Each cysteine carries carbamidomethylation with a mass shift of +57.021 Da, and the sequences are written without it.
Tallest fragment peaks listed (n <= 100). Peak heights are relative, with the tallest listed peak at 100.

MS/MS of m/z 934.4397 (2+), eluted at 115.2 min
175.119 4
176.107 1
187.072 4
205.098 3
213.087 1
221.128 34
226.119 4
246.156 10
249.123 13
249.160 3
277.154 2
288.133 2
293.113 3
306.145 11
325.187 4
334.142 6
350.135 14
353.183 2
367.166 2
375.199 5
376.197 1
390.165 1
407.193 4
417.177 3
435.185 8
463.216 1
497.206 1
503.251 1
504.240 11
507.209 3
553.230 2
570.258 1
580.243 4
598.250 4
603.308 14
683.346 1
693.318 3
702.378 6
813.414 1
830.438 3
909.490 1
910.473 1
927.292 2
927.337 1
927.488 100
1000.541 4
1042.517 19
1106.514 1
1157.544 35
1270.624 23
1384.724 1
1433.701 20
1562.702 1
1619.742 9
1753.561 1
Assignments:
y1 175.119
y2 246.156
y3 375.199
y4 504.240
y5 603.308
y6 702.378
y7 830.438
y8 927.488
y9 1042.517
y10 1157.544
y11 1270.624
y12 1433.701
y14 1619.742
b2 249.123
b3 306.145
b4 435.185
b5 598.250
y7-NH3 813.414
b3-H2O 288.133
b4-H2O 417.177
b5-H2O 580.243
b6-H2O 693.318
a2 221.128
a4 407.193
a5 570.258
int. GE 187.072
int. FG 205.098
int. DP 213.087
int. PQ 226.119
int. YL-CO 249.160
int. YL 277.154
int. EY 293.113
int. PQV 325.187
int. FGE 334.142
int. GEY 350.135
int. GEYL 463.216
int. FGEY 497.206
int. YLDD 507.209
Best candidate: TFGEYLDDPQVVEEAR - 99%
Formula: C82H122N20O30 | Calculated monoisotopic mass: 1866.8636 Da | Precursor mass error: +0.7 ppm | From protein: AraC family transcriptional regulator (B9G79_05490, A0A1Z3N6J2) | Taxon: Bdellovibrio bacteriovorus

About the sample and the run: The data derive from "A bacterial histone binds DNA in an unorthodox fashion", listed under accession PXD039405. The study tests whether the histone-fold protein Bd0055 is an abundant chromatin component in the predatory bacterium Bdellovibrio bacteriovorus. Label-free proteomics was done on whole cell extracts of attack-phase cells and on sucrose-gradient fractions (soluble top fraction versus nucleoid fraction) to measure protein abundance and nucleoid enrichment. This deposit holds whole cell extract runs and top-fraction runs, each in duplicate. Sample conditions: organism: Bdellovibrio bacteriovorus; material: cells; extract: whole cell extract; method: Q Exactive, HCD, 120 min gradient. Digestion enzyme: trypsin. Fragmentation used: HCD.